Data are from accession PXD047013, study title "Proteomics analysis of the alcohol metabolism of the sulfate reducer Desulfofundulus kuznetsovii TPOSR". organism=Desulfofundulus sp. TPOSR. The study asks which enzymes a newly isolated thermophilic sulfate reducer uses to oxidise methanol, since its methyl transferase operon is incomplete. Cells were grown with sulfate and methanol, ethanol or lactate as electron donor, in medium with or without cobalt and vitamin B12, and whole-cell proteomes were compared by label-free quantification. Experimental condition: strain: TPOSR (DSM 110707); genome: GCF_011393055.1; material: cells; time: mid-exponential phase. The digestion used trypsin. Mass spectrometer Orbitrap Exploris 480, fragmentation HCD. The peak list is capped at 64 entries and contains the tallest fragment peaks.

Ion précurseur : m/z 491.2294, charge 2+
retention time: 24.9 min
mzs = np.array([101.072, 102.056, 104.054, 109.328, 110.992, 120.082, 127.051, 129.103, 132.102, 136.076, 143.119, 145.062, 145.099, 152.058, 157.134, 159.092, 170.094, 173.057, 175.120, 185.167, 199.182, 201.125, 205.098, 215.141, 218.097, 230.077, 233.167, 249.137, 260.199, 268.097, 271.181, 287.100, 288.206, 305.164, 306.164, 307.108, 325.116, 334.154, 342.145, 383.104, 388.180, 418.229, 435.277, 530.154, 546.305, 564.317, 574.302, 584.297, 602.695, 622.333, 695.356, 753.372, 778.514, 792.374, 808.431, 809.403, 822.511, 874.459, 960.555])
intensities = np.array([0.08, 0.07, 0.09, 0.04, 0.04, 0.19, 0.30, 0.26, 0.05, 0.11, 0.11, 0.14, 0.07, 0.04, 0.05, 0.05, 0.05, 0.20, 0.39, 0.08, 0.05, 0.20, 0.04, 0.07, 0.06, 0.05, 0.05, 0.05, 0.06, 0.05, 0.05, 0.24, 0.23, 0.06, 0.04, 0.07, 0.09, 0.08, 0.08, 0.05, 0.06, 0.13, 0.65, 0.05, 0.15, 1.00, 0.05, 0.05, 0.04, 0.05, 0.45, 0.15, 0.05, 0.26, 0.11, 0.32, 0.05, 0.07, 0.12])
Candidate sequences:
- GDNMEFLR (0.99)
PTMs: none; Elemental formula: C41H64N12O14S; Theoretical neutral mass: 980.4386 Da; Share of listed intensity explained: 57%; Bonds covered: 6 of 7; Protein: Chemotaxis protein CheW (SAMN02745219_00455, A0A1M6BNE9); Position in protein: 111-118; Measured neutral mass: 980.444 Da; Termini: one end was not made by the enzyme; Order not fixed by the main ion series: G1-D2
Labelled peaks: imm. E at 102.056, imm. M at 104.054, imm. F at 120.082, a2 at 145.062, b2 at 173.057, y1 at 175.120, int(DN) at 230.077, y2-NH3 at 271.181, b3 at 287.100, y2 at 288.206, y3 at 435.277, b5-NH3 at 530.154, y4-H2O at 546.305, y4 at 564.317, y5 at 695.356, y6-NH3 at 792.374, y6 at 809.403